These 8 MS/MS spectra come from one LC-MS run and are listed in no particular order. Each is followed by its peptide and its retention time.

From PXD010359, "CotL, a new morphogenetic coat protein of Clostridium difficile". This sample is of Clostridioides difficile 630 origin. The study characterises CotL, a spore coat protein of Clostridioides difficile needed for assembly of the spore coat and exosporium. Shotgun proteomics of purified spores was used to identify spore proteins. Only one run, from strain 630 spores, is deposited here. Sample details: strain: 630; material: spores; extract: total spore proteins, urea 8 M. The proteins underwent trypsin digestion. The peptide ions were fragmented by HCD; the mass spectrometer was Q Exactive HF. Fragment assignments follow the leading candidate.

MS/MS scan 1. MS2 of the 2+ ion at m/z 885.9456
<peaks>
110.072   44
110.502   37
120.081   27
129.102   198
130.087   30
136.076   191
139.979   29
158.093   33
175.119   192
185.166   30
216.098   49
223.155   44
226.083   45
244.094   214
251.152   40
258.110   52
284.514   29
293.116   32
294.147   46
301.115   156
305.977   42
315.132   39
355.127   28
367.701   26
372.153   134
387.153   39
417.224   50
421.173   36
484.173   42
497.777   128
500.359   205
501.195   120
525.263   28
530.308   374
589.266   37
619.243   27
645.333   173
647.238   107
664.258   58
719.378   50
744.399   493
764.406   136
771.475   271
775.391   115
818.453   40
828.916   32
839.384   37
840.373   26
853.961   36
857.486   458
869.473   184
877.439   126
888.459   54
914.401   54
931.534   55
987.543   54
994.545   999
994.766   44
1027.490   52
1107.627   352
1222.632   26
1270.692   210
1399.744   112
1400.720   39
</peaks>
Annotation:
- y9, 994.545
- y7, 744.399
- y8, 857.486
- y5, 530.308
- y10, 1107.627
- b2, 244.094
- y11, 1270.692
- y1, 175.119
- Y immonium, 136.076
- y6, 645.333
- b3, 301.115
- y14^2+, 764.406
- b4, 372.153
- y9^2+, 497.777
- prec-NH3^2+, 877.439
- b5, 501.195
- y12, 1399.744
- b6-NH3, 647.238
- b6, 664.258
- b8, 914.401
- internal-EGA, 258.110
- b9, 1027.490
- y4, 417.224
- a2, 216.098
- b2-H2O, 226.083
- internal-IH-CO, 223.155
- H immonium, 110.072
- b5-NH3, 484.173
- internal-IH, 251.152
- internal-EGAE, 387.153
- internal-GAEY, 421.173
- y1-NH3, 158.093
- internal-EY, 293.116
- y15^2+, 828.916
- b4-NH3, 355.127
Assignment: NEGAEYIHIVDLNGAR - confident
RT (min): 63.5

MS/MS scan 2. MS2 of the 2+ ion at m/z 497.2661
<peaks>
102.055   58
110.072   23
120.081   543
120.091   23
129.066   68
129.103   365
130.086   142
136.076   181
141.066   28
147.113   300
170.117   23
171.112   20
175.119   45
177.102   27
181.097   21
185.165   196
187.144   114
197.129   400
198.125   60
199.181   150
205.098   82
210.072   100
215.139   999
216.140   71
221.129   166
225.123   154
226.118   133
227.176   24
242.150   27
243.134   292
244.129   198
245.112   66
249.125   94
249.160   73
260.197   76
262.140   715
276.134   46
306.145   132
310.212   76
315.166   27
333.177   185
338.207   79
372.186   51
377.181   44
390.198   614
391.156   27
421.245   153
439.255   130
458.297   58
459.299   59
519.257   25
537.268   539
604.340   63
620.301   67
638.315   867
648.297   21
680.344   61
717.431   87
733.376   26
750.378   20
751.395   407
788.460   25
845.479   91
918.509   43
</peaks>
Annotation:
- a2, 215.139
- y6, 638.315
- y2, 262.140
- y4, 390.198
- F immonium, 120.081
- y5, 537.268
- y7, 751.395
- y1-H2O, 129.103
- y1, 147.113
- b2, 243.134
- y2-H2O, 244.129
- y3, 333.177
- internal-TF-CO, 221.129
- b2-H2O, 225.123
- internal-LI-CO, 199.181
- y1-NH3, 130.086
- internal-TFG, 306.145
- b4-H2O, 439.255
- internal-TF, 249.125
- internal-FG, 205.098
- b3-H2O, 338.207
- a2 13C, 216.140
- internal-GA, 129.066
- y6-H2O, 620.301
- y2-NH3, 245.112
- b5, 604.340
- a1, 102.055
- y4-H2O, 372.186
- internal-FGA, 276.134
- internal-TFGA, 377.181
- internal-FG-CO, 177.102
- y3-H2O, 315.166
- y5-H2O, 519.257
- internal-LI, 227.176
Assignment: ELITFGADK - confident
RT (min): 56.6

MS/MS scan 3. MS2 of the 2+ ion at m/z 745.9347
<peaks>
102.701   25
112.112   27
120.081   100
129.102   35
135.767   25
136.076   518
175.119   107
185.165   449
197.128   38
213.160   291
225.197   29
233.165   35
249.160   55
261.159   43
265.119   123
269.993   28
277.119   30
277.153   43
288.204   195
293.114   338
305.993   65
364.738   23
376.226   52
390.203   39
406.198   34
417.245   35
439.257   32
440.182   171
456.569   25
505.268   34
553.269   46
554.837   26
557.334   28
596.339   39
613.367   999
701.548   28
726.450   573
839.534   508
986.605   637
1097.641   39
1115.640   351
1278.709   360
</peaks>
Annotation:
- y5, 613.367
- y8, 986.605
- y6, 726.450
- Y immonium, 136.076
- y7, 839.534
- a2, 185.165
- y10, 1278.709
- y9, 1115.640
- internal-YE, 293.114
- b2, 213.160
- y2, 288.204
- internal-YEF, 440.182
- internal-YE-CO, 265.119
- y1, 175.119
- F immonium, 120.081
- internal-LY-CO, 249.160
- b3, 376.226
- internal-LYEF, 553.269
- internal-LY, 277.153
- internal-FL, 261.159
- y5-NH3, 596.339
- internal-EFL, 390.203
- y9-H2O, 1097.641
- internal-PV, 197.128
- internal-FL-CO, 233.165
- y3, 417.245
- b4, 505.268
- internal-LYE, 406.198
- internal-LPVE, 439.257
- internal-EF, 277.119
Assignment: VLYEFLLPVEIR - confident
RT (min): 100.6

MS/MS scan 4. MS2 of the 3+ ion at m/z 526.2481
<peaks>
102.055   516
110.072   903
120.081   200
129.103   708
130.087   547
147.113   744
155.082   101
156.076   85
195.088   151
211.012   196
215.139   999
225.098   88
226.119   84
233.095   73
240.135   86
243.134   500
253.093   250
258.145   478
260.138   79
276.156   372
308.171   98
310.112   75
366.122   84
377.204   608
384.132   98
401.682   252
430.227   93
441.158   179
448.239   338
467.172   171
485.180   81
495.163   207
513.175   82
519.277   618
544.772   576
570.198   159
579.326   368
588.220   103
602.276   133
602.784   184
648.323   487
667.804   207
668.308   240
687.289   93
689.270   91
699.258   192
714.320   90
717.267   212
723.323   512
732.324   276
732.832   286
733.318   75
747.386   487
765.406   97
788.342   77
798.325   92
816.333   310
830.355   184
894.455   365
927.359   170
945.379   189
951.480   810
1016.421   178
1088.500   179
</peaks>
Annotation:
- a2, 215.139
- H immonium, 110.072
- y9, 951.480
- y1, 147.113
- y1-H2O, 129.103
- y5, 519.277
- y3, 377.204
- y10^2+, 544.772
- y1-NH3, 130.087
- E immonium, 102.055
- y13-H2O^2+, 723.323
- b2, 243.134
- y6, 648.323
- y7, 747.386
- y2-H2O, 258.145
- y2, 276.156
- y8, 894.455
- y4, 448.239
- y13^2+ 13C, 732.832
- y13^2+, 732.324
- internal-DH, 253.093
- y12^2+ 13C, 668.308
- y12^2+, 667.804
- F immonium, 120.081
- b7, 830.355
- internal-MDHG, 441.158
- internal-HG, 195.088
- y11^2+, 602.276
- internal-MDH, 384.132
- y4-H2O, 430.227
- internal-DH-CO, 225.098
- internal-EMDH, 513.175
- y5^2+, 260.138
- internal-DHG, 310.112
Assignment: IEMDHGFVEAATEK - confident
RT (min): 48.2

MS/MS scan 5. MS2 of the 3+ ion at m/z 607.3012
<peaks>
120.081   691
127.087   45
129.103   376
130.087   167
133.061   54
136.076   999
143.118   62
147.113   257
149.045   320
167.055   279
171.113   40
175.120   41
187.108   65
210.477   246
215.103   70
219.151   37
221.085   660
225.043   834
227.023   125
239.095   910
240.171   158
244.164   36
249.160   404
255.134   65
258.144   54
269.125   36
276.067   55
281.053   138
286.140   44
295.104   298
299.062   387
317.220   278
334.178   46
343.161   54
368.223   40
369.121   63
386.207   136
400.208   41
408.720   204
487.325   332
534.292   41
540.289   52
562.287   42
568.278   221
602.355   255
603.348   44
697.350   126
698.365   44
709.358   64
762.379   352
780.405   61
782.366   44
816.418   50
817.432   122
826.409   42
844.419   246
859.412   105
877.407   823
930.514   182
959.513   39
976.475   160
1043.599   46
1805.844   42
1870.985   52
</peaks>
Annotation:
- Y immonium, 136.076
- y8, 877.407
- F immonium, 120.081
- a2, 249.160
- y1-H2O, 129.103
- y7, 762.379
- y5, 487.325
- y3, 317.220
- y1, 147.113
- y6, 602.355
- b6, 844.419
- internal-KEYF, 568.278
- y1-NH3, 130.087
- y9, 976.475
- b5, 697.350
- y8-H2O, 859.412
- internal-VD, 215.103
- internal-VD-CO, 187.108
- internal-GL-CO, 143.118
- internal-DC[Carbamidomethyl], 276.067
- internal-KE, 258.144
- internal-DGLG, 343.161
- internal-DGL, 286.140
- y10^2+, 562.287
- b6-H2O, 826.409
- b4, 534.292
- internal-GL, 171.113
- y5^2+, 244.164
Assignment: YIKEYFVDC[Carbamidomethyl]DGLGIK - confident
RT (min): 67.2

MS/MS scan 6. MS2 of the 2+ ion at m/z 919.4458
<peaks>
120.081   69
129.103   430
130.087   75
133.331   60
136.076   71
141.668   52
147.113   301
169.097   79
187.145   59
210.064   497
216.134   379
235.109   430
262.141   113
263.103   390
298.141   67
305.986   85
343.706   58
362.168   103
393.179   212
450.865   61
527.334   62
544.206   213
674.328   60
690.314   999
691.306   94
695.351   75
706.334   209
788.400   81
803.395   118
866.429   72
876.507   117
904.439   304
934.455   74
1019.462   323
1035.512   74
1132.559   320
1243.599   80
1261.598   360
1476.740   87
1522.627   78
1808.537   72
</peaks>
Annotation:
- y6, 690.314
- a2, 235.109
- y1-H2O, 129.103
- b2, 263.103
- internal-SK, 216.134
- y11, 1261.598
- y9, 1019.462
- y10, 1132.559
- y8, 904.439
- y1, 147.113
- internal-PAEMD, 544.206
- y3, 393.179
- b6, 706.334
- y7, 803.395
- y2, 262.141
- b3, 362.168
- y13, 1476.740
- y14^2+, 788.400
- y11-H2O, 1243.599
- internal-PA, 169.097
- y1-NH3, 130.087
- y12^2+, 695.351
- b8, 934.455
- b9, 1035.512
- F immonium, 120.081
- internal-PAE, 298.141
Assignment: DFVSKELDTLPAEMDK - confident
RT (min): 80.2

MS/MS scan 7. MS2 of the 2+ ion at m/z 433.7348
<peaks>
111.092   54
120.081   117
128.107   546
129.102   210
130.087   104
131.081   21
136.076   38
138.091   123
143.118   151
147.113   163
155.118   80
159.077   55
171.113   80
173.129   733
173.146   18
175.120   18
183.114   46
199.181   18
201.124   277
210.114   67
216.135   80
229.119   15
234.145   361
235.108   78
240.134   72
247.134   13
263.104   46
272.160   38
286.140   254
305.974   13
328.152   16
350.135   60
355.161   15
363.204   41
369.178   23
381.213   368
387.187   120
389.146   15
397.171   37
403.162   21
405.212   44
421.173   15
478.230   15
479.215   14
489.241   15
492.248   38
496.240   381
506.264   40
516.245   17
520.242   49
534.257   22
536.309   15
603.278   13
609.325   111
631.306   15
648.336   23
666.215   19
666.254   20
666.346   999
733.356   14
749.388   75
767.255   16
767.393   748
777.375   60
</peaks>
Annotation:
- y6, 666.346
- y7, 767.393
- a2, 173.129
- y4, 496.240
- y3, 381.213
- y2, 234.145
- b2, 201.124
- internal-GID, 286.140
- y1-H2O, 129.102
- y1, 147.113
- internal-GI-CO, 143.118
- internal-TGID, 387.187
- F immonium, 120.081
- y5, 609.325
- y1-NH3, 130.087
- internal-GI, 171.113
- y2-H2O, 216.135
- internal-FS, 235.108
- y7-H2O, 749.388
- b3-H2O, 240.134
- internal-DFS, 350.135
- internal-TG, 159.077
- internal-DF, 263.104
- b2-H2O, 183.114
- y3-H2O, 363.204
- internal-TGI, 272.160
- y6-H2O, 648.336
- internal-TG-CO, 131.081
- y4-H2O, 478.230
- internal-ID, 229.119
- y4-NH3, 479.215
Assignment: VTGIDFSK - confident
RT (min): 40.9

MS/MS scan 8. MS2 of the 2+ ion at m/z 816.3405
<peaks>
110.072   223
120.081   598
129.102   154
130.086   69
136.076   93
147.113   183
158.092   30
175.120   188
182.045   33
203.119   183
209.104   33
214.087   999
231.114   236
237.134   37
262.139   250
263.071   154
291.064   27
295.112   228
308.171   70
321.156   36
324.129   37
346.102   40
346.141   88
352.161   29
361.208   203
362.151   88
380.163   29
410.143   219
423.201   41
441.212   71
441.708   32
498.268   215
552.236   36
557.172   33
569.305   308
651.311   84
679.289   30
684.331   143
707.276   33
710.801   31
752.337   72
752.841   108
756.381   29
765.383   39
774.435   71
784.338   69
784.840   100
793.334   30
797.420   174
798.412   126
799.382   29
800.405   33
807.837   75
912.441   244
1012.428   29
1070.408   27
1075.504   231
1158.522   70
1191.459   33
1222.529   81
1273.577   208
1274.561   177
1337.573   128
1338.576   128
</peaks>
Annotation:
- F immonium, 120.081
- y5, 569.305
- y2, 262.139
- y8, 912.441
- b2-CH4SO, 231.114
- y9, 1075.504
- b2, 295.112
- H immonium, 110.072
- b3, 410.143
- y4, 498.268
- y11-CH4SO, 1273.577
- y3, 361.208
- y1, 147.113
- y7, 797.420
- y1-H2O, 129.102
- internal-M[Oxidation]D, 263.071
- y6, 684.331
- y11 13C, 1338.576
- y11, 1337.573
- prec-CH4SO^2+ 13C, 784.840
- Y immonium, 136.076
- b3-CH4SO, 346.141
- y10, 1222.529
- prec-NH3^2+, 807.837
- internal-AHV, 308.171
- prec-CH4SO^2+, 784.338
- y1-NH3, 130.086
- internal-DAHV, 423.201
- internal-HV, 237.134
- internal-DAH, 324.129
- b4, 557.172
- internal-AH, 209.104
- internal-HVD, 352.161
- b9-CH4SO, 1070.408
Assignment: FM[Oxidation]DM[Oxidation]YDLDAHVDK - confident
RT (min): 43.5